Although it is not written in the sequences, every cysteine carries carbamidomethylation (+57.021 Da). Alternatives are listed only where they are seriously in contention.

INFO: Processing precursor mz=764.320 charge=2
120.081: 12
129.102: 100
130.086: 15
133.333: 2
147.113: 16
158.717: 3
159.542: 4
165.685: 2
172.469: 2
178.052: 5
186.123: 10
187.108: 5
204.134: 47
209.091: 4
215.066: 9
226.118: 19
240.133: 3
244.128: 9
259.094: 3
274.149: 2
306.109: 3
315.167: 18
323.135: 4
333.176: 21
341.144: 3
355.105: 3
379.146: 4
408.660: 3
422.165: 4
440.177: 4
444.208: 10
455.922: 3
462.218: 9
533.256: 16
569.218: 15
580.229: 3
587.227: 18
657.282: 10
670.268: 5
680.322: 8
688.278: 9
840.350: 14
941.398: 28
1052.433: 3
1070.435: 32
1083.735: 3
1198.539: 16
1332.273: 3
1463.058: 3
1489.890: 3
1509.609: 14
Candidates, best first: {"(+27.99)-ADDKETCFAEEGK": "90%"}
Modifications: formylation on the N-terminus; Chemical formula: C62H94N16O27S; Explained intensity: 82%; Backbone bonds with an ion: 11 of 12; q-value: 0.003; Taxon: Homo sapiens; Order not fixed by the main ion series: A1-D2
Explained peaks:
- imm F, 120.081
- y1-H2O, 129.102
- y1-NH3, 130.086
- y1, 147.113
- y2-H2O, 186.123
- y2-NH3, 187.108
- y2, 204.134
- b2, 215.066
- DK internal, 244.128
- EE internal, 259.094
- y3-H2O, 315.167
- y3, 333.176
- b4-H2O, 440.177
- y4-H2O, 444.208
- y4, 462.218
- y5, 533.256
- b5-H2O, 569.218
- b5, 587.227
- y11++, 657.282
- b6-H2O, 670.268
- y6, 680.322
- b6, 688.278
- y7, 840.350
- y8, 941.398
- y9-H2O, 1052.433
- y9, 1070.435
- y10, 1198.539

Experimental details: Organism of origin: Homo sapiens. For digestion, trypsin was used. Mass spectrometer: Q Exactive. Fragment peaks have been charge-reduced to 1+ wherever their charge could be determined.